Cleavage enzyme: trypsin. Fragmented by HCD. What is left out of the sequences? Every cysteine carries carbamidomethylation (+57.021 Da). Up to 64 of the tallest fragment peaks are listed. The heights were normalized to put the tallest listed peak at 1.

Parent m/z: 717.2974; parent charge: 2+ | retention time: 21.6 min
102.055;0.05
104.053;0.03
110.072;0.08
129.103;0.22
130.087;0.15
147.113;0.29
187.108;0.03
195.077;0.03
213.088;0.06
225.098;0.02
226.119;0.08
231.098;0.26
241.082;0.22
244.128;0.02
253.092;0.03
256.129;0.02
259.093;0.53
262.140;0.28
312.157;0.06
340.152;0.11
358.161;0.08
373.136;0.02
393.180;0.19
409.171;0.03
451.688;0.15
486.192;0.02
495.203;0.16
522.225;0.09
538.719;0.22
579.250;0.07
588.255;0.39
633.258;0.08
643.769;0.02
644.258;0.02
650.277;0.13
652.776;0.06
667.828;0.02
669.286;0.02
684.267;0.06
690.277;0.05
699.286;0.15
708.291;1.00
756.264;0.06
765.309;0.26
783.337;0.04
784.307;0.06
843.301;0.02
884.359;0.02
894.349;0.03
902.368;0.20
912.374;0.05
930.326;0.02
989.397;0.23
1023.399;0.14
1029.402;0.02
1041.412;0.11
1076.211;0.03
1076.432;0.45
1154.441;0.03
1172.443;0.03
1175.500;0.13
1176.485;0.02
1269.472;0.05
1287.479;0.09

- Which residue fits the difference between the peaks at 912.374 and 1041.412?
  A residue mass of 129.043, that of glutamate (E), matches the observed gap of 129.038.

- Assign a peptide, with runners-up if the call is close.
  EEVSSHDQEMDK, probability 0.99

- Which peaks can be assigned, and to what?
  708.291 [precursor-H2O 2+]; 259.093 [b2]; 1076.432 [y9]; 588.255 [y10 2+]; 147.113 [y1]; 262.140 [y2]; 765.309 [y6]; 231.098 [a2]; 989.397 [y8]; 538.719 [y9 2+]; 129.103 [y1-H2O]; 241.082 [b2-H2O]; 902.368 [y7]; 393.180 [y3]; 495.203 [y8 2+]; 130.087 [y1-NH3]; 451.688 [y7 2+]; 1023.399 [b9-H2O]; 1175.500 [y10]; 650.277 [y5]; 340.152 [b3-H2O]; 1041.412 [b9]; 522.225 [y4]; 1287.479 [b11]; 633.258 [y5-NH3]; 358.161 [b3]; 110.072 [immonium H]; 579.250 [y10-H2O 2+]; 784.307 [b7]; 652.776 [y11 2+]; 102.055 [a1]; 912.374 [b8]; 1269.472 [b11-H2O]; 1154.441 [b10-H2O]; 1172.443 [b10]; 187.108 [internal VS]; 253.092 [internal HD]; 104.053 [immonium M]; 669.286 [b6]; 225.098 [internal SH]; 373.136 [internal DQE]; 244.128 [y2-H2O]; 644.258 [y11-NH3 2+]; 884.359 [y7-H2O]; 643.769 [y11-H2O 2+]